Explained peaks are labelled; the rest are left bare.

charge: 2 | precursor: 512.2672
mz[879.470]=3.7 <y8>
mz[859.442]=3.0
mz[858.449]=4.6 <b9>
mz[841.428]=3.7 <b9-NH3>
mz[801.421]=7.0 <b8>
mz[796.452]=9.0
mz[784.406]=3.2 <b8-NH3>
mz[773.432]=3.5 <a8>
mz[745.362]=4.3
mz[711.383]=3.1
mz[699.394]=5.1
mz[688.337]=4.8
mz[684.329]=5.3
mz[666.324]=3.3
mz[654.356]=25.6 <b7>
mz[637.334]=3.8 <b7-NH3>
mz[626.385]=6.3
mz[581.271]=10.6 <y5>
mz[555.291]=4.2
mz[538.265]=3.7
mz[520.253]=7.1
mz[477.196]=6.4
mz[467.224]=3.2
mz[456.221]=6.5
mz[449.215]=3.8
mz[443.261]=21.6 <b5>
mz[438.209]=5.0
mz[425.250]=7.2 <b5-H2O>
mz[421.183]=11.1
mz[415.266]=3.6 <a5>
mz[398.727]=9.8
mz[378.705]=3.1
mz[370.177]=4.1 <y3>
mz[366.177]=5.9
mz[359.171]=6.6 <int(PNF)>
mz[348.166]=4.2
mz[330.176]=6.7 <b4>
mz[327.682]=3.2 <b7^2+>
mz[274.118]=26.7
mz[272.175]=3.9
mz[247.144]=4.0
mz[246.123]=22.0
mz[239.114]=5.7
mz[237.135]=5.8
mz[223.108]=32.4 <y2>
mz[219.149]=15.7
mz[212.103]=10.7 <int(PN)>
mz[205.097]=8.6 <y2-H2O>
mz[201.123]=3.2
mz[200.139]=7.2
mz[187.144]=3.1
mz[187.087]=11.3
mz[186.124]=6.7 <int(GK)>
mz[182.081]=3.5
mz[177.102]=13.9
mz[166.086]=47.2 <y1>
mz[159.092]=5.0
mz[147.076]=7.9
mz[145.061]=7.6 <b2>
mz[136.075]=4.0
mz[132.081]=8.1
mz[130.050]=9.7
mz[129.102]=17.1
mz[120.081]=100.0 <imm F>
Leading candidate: SGGKLPNFGF, probability 0.99
Backbone bonds with an ion: 6 of 9 | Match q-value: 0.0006 | Protein's organism: Homo sapiens

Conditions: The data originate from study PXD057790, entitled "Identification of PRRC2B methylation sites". Sampled organism(s): Homo sapiens. Experimental condition: strain: HEK 293T; extract: chymotrypsin digest. Proteins were cut into peptides with chymotrypsin. The peptide ions were fragmented by HCD; the mass spectrometer was Q Exactive.